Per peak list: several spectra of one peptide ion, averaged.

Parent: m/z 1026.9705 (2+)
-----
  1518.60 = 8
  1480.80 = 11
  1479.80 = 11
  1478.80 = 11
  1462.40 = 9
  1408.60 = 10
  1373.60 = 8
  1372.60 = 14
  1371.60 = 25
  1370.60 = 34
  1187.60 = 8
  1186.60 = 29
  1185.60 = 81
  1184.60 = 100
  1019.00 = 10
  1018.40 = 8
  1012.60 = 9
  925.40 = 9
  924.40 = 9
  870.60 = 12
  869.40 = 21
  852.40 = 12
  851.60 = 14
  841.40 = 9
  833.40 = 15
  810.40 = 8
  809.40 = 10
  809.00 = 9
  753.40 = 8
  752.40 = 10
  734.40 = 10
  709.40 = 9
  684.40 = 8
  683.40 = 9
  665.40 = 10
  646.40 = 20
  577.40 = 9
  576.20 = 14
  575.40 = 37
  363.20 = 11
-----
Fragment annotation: {"y3": 363.20, "y5": 575.40, "y6": 646.40, "y7": 809.40, "y8": 924.40, "y10": 1184.60, "y11": 1370.60, "b6": 683.40, "b7": 869.40, "b12": 1478.80, "b6-H2O": 665.40, "b7-H2O": 851.60, "a7": 841.40, "b7 isotope": 870.60, "y10 isotope": 1185.60, "y11 isotope": 1371.60, "b12 isotope": 1479.80}
Putative peptide: VYVSSFWPYDYAPDTSR (prob. 90%)
Calculated mass: 2051.9265 Da
Bonds covered: 7 of 16
Residues whose order the peaks leave open: V1-F6, P8-Y9, P13-D14, T15-R17

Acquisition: Taxonomy: Danio rerio. Fragmentation mode: CID. Fragment tolerance: 0.5 m/z.